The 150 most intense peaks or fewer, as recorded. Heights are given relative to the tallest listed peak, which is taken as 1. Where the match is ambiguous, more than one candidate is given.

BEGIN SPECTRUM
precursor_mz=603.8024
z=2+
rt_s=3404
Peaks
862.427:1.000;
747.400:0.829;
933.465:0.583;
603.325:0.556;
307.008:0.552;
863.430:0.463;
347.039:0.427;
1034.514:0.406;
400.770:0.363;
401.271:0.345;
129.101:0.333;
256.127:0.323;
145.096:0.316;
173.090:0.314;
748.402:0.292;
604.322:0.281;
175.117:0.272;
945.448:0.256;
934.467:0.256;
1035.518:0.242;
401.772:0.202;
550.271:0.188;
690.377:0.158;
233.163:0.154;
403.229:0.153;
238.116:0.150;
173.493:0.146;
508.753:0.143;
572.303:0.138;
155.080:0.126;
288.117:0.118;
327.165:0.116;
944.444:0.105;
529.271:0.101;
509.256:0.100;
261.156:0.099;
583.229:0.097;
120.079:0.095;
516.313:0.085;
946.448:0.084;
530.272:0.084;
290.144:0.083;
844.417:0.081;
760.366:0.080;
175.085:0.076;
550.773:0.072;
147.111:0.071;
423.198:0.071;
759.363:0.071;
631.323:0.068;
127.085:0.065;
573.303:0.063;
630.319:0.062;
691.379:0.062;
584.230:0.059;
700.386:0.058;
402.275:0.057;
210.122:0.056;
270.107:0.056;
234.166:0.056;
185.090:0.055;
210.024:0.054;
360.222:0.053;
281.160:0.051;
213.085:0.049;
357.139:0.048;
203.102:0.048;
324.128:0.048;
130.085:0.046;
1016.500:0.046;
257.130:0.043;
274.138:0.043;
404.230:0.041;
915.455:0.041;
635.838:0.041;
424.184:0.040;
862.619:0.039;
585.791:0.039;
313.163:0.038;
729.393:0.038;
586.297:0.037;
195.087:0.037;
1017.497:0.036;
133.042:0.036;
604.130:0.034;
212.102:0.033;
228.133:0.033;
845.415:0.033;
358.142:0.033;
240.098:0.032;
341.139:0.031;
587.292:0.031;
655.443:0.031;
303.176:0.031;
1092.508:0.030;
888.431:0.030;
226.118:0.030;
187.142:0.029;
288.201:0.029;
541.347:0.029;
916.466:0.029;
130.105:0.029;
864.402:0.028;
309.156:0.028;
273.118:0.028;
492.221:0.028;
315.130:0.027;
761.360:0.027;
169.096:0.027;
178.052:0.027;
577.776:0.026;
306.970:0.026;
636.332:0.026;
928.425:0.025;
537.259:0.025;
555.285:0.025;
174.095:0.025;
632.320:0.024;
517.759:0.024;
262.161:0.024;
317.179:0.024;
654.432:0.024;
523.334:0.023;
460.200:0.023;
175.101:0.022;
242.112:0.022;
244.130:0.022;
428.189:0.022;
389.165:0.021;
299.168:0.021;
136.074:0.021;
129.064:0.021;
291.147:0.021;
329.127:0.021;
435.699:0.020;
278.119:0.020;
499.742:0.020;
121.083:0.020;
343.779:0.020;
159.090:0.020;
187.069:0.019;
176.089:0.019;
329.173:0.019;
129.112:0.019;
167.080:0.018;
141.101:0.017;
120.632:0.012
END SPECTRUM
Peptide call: ATTADGSSILDR
ID confidence: 0.99
Formula: C48H83N15O21 | Backbone bonds with an ion: 9 of 11 | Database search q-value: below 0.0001 | From protein: COP9 signalosome complex subunit 4 (Cops4, O88544) | Location: 291-302 | Taxon: Mus musculus | Measured neutral mass: 1205.590 Da | Stretches of unproven order: A1-T2
Peak annotations: Imm-R = 129.112, a2 = 145.096, b2-H2O = 155.080, b2 = 173.090, b2 13C = 174.095, y1 = 175.117, int(TT-H2O) = 185.090, int(AD) = 187.069, int(TT) = 203.102, b3-H2O = 256.127, b3-H2O 13C = 257.130, int(TAD-H2O) = 270.107, y2-NH3 = 273.118, b3 = 274.138, int(TAD) = 288.117, y2 = 290.144, y2 13C = 291.147, b4-H2O = 327.165, int(TTAD) = 389.165, y3 = 403.229, y3 13C = 404.230, y8-NH3++ = 423.198, b5 = 460.200, y10-H2O++ = 508.753, y10-H2O++ 13C = 509.256, y4 = 516.313, y10++ = 517.759, y6 = 690.377, y6 13C = 691.379, y7-H2O = 729.393, y7 = 747.400, y7 13C = 748.402, y8-H2O = 844.417, y8-H2O 13C = 845.415, y8 = 862.427, y8 13C = 863.430, y9-H2O = 915.455, y9-H2O 13C = 916.466, y9 = 933.465, y9 13C = 934.467, y10-H2O = 1016.500, y10-H2O 13C = 1017.497, y10 = 1034.514, y10 13C = 1035.518

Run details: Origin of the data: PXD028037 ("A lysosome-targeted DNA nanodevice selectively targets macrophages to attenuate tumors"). Sample from Mus musculus. Proteins were cut into peptides with trypsin. Instrument used: Orbitrap Fusion Lumos. Fragmentation used: HCD.